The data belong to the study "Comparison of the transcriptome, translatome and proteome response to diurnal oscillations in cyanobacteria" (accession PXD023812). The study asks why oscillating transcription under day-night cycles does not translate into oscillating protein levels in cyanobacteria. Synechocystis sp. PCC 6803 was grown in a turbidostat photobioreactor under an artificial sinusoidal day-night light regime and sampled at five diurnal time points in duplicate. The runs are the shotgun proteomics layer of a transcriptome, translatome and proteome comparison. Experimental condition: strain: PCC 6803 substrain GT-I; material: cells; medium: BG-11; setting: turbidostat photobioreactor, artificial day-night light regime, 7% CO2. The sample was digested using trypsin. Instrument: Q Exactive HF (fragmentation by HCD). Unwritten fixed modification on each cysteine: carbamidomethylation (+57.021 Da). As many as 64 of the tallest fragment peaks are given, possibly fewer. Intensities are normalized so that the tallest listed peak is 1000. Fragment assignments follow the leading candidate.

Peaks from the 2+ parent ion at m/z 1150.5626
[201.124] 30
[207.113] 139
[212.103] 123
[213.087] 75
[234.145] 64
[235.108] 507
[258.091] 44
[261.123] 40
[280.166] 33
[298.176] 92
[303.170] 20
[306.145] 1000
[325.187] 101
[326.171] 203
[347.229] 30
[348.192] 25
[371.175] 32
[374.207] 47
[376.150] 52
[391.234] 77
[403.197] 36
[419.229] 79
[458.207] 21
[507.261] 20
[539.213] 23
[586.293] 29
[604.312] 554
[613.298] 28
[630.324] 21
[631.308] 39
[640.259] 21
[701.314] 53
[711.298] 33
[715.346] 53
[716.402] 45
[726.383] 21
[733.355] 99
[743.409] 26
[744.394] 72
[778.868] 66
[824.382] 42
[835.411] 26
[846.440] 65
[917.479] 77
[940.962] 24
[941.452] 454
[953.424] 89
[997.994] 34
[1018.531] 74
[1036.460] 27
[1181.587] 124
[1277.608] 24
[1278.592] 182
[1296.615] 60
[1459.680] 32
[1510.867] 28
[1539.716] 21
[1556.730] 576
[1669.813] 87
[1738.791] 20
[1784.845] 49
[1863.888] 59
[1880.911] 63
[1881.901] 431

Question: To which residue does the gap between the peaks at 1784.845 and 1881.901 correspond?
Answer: Spacing 97.056 -> proline (P), residue mass 97.053.

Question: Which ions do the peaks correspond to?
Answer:
ion	m/z
y2 +SK	234.145
y3 +I	347.229
y4 +C	507.261
y5 +P	604.312
y6 +E	733.355
y7 +L	846.440
y8 +A	917.479
y9 +T	1018.531
y10 +Y	1181.587
y11 +D	1296.615
y12 +Y	1459.680
y13 +P	1556.730
y13 2+	778.868
y14 +L	1669.813
y14 2+	835.411
y15 +N[Deamidated]	1784.845
y16 +P	1881.901
y16 2+	941.452
y17 2+ +L	997.994
b2 +AY	235.108
b3 +A	306.145
b4 +L	419.229
b6 +PN[Deamidated]	631.308
b7 +L	744.394
y6-H2O	715.346
y13-NH3	1539.716
y16-H2O	1863.888
b6-H2O	613.298
b7-H2O	726.383
a2	207.113
a4	391.234
a7	716.402
int(IS)	201.124
int(PN[Deamidated])	213.087
int(PC)	258.091
int(PY)	261.123
int(LPN[Deamidated])	326.171
int(YAL)	348.192
int(PCI)	371.175
int(LPY)	374.207
int(PYD)	376.150
int(PCIS)	458.207
int(PYDY)	539.213
int(PYDYT)	640.259
int(PN[Deamidated]LPYD)	701.314
int(PYDYTA)	711.298

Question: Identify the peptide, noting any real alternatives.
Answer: {"AYALPN[Deamidated]LPYDYTALEPCISK": "confident"}

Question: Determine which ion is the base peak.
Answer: m/z 306.145 represents b3, namely the first 3 residues (AYA), charge 1+.

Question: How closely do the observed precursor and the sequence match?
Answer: The calculated m/z is 1150.5614, so the error is +1.0 ppm.